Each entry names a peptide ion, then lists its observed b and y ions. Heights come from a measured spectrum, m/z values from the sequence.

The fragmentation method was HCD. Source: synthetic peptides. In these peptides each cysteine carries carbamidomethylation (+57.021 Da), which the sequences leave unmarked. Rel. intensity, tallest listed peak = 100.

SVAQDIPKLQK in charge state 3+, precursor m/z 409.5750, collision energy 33
147.1128 16 y1
187.1077 22 b2
258.1448 12 b3
275.1714 10 y2
307.2052 10 y5++
388.2554 20 y3
476.7767 16 b9++
516.3504 8 y4
520.8086 8 y9++
613.4032 100 y5
726.4872 14 y6
841.5142 29 y7
952.5462 4 b9

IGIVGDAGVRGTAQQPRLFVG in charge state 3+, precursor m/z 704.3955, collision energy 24
171.1128 7 b2
175.1077 2 y2
284.1969 26 b3
383.2653 8 b4
440.2867 1 b5
555.3137 1 b6
648.3569 2 b14++
665.3729 2 y12++
688.4141 4 y6
712.3862 2 b15++
743.4178 9 y14++
778.9364 17 y15++
816.4727 1 y7
836.4499 13 y16++
864.9606 100 y17++
914.4948 72 y18++
969.0394 3 b19++
971.0369 7 y19++
999.5476 29 y20++

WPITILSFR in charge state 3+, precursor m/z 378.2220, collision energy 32
175.1190 64 y1
284.1393 11 b2
322.1874 10 y2
397.2234 20 b3
409.2194 96 y3
498.2711 32 b4
522.3035 100 y4
635.3875 9 y5
736.4352 9 y6

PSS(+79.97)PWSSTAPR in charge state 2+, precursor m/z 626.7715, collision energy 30
175.1190 3 y1
185.0921 12 b2
272.1717 13 y2
343.2088 8 y3
352.0904 48 b3
402.7036 1 y7++
444.2565 9 y4
451.2299 23 y8++
531.2885 26 y5
534.7291 2 y9++
618.3206 77 y6
635.2225 2 b5
804.3999 22 y7
901.4526 100 y8
1068.4510 6 y9
1155.4830 11 y10

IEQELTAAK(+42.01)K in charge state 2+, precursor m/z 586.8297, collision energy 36
147.1128 18 y1
243.1339 57 b2
317.2183 83 y2
337.2158 1 y6++
371.1925 25 b3
388.2554 68 y3
459.2926 74 y4
500.2351 9 b4
560.3402 100 y5
673.4243 60 y6
802.4669 45 y7
930.5255 30 y8
1059.5681 16 y9

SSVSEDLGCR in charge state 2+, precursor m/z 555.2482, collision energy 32
175.0713 17 b2
175.1190 7 y1
274.1397 4 b3
335.1496 3 y2
361.1718 3 b4
392.1711 18 y3
418.6820 1 y7++
468.2162 2 y8++
505.2551 27 y4
620.2820 28 y5
749.3246 26 y6
836.3567 100 y7
935.4251 17 y8

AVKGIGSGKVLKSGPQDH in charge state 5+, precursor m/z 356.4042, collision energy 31
156.0768 100 y1
171.1128 26 b2
248.6112 27 y4++
271.1037 41 y2
277.1219 7 y5++
299.2078 9 b3
320.6379 4 y6++
356.2292 60 b4
384.6854 22 y7++
389.2156 7 y11+++
399.1623 8 y3
418.2263 12 y12+++
437.2335 16 y13+++
441.2274 16 y8++
474.9282 2 y14+++
490.7616 14 y9++
493.9353 4 y15+++
496.2150 30 y4
536.6337 8 y16+++
553.2365 33 y5
554.8091 4 y10++
583.3198 9 y11++
613.3850 2 b13++
626.8359 3 y12++
640.2686 69 y6
655.3466 32 y13++
711.8886 1 y14++
740.3994 5 y15++
768.3635 22 y7
881.4476 14 y8
980.5160 6 y9

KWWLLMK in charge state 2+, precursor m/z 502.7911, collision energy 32
147.1128 65 y1
278.1533 61 y2
315.1815 9 b2
391.2374 45 y3
501.2609 8 b3
504.3214 36 y4
614.3449 23 b4
690.4008 94 y5
727.4290 29 b5
858.4695 11 b6
876.4800 100 y6

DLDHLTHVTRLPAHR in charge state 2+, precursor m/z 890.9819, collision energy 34
175.1190 37 y1
312.1779 3 y2
480.2677 12 y4
481.2041 17 b4
543.8176 3 y9++
593.3518 6 y5
650.8835 3 y11++
695.3359 5 b6
719.4129 100 y12++
735.3966 2 b13++
749.4529 1 y6
776.9264 3 y13++
803.9261 3 b14++
832.3948 3 b7
833.4684 36 y14++
850.5006 2 y7
931.4632 3 b8
949.5690 2 y8
1086.6279 2 y9
1187.6757 2 y10
1188.6119 3 b10
1301.6960 2 b11
1469.7859 2 b13
1606.8448 5 b14

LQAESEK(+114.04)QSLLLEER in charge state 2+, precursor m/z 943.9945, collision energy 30
175.1190 20 y1
242.1499 91 b2
304.1616 46 y2
313.1870 44 b3
433.2041 65 y3
442.2296 21 b4
529.2617 4 b5
546.2882 75 y4
615.3461 11 y9++
658.3043 7 b6
659.3723 66 y5
679.8674 4 y10++
723.3834 14 y11++
772.4564 33 y6
787.9047 8 y12++
823.4232 51 y13++
859.4883 100 y7
887.4525 31 y14++
900.4421 22 b7
987.5469 90 y8
1028.5007 9 b8
1115.5327 5 b9
1228.6168 5 b10
1229.6848 59 y9
1341.7009 10 b11
1358.7274 32 y10
1445.7594 73 y11
1574.8020 26 y12
1645.8391 49 y13

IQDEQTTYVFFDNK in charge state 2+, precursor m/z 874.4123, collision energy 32
147.1128 11 y1
242.1499 65 b2
261.1557 59 y2
357.1768 37 b3
376.1827 44 y3
486.2195 13 b4
523.2511 64 y4
614.2780 4 b5
670.3195 100 y5
715.3257 2 b6
769.3879 40 y6
816.3734 1 b7
932.4512 28 y7
1033.4989 25 y8
1134.5466 29 y9
1262.6052 10 y10
1391.6478 6 y11
1506.6747 24 y12
1634.7333 1 y13

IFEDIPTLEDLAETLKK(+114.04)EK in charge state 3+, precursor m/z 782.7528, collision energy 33
147.1128 3 y1
261.1598 25 b2
276.1554 2 y2
390.2024 5 b3
505.2293 21 b4
518.2933 10 y3
587.3455 1 y9++
618.3134 3 b5
644.8590 2 y10++
646.3882 6 y4
709.3803 5 y11++
759.4723 3 y5
765.9223 9 y12++
816.4462 7 y13++
860.5200 9 y6
864.9725 100 y14++
921.5146 11 y15++
979.0280 5 y16++
989.5626 11 y7
1043.5493 11 y17++
1060.5997 17 y8
1117.0835 3 y18++
1173.6837 7 y9
1288.7107 11 y10
1417.7533 9 y11
1530.8374 3 y12
1728.9379 4 y14

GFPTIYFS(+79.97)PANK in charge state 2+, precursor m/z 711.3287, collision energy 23
147.1128 6 y1
205.0972 3 b2
403.1976 2 b4
429.2456 6 y4
516.2817 7 b5
596.2440 6 y5
609.2838 100 y10++
679.3450 4 b6
682.8179 30 y11++
743.3124 8 y6
826.4134 3 b7
906.3757 22 y7
1019.4598 8 y8
1120.5074 4 y9
1217.5602 8 y10